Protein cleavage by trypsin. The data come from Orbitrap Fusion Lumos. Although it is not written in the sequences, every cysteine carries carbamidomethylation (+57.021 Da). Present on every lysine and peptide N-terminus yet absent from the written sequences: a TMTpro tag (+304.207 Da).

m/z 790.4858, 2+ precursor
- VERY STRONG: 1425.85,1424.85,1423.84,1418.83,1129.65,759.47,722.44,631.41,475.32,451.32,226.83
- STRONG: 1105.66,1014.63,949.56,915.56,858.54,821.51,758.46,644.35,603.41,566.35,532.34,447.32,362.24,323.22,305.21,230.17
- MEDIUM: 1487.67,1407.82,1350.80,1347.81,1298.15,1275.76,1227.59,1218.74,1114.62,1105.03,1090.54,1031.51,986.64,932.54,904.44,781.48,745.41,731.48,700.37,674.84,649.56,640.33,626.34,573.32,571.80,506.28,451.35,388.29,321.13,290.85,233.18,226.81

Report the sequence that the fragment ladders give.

The precursor is at m/z 790.4858, its charge is 2+, and its neutral mass is 1578.957 Da.

y ladder from the C-terminus, baseline water + proton = 19.018:
y1 451.32: +432.30 = K(+304.21)
y2 566.35: +115.03 = D
y ion 722.44: +156.09 = perhaps R, or G + V (order unknown)
y ion 821.51: +99.07 = V
y ion 949.56: +128.05 = Q
y ion 1105.66: +156.10 = perhaps R, or G + V (order unknown)
y ion 1218.74: +113.08 = L/I
From the final y ion to the full peptide (MH+): 361.22 = G with the terminal +304.21

b series, read from the N-terminus, beginning at a proton (1.007):
b1 362.24: +361.23 = G with the terminal +304.21
b2 475.32: +113.08 = L/I
b3 532.34: +57.02 = G
b4 631.41: +99.07 = V
b5 759.47: +128.06 = Q
b6 858.54: +99.07 = V
b7 915.56: +57.02 = G
b8 1014.63: +99.07 = V
b9 1129.65: +115.02 = D
MH+ - H2O - last b ion: 432.30 = K(+304.21)

The peptide in the match is GIGVQVGVDK, at 1578.959 Da by calculation. Note that the steps do not separate L from I.

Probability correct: 0.85
Next best: GLGVQVGVDK	0.15
Ions assigned (best match): 722.44 [y4] | 451.32 [y1] | 759.47 [b5] | 631.41 [b4] | 475.32 [b2] | 1129.65 [b9] | 858.54 [b6] | 821.51 [y5] | 362.24 [b1] | 566.35 [y2] | 1105.66 [y8] | 532.34 [b3] | 949.56 [y6] | 305.21 [cleaved tag] | 603.41 [a4] | 915.56 [b7] | 1014.63 [b8] | 447.32 [a2] | 781.48 [precursor-18^2+] | 932.54 [y6-17] | 1218.74 [y9] | 731.48 [a5]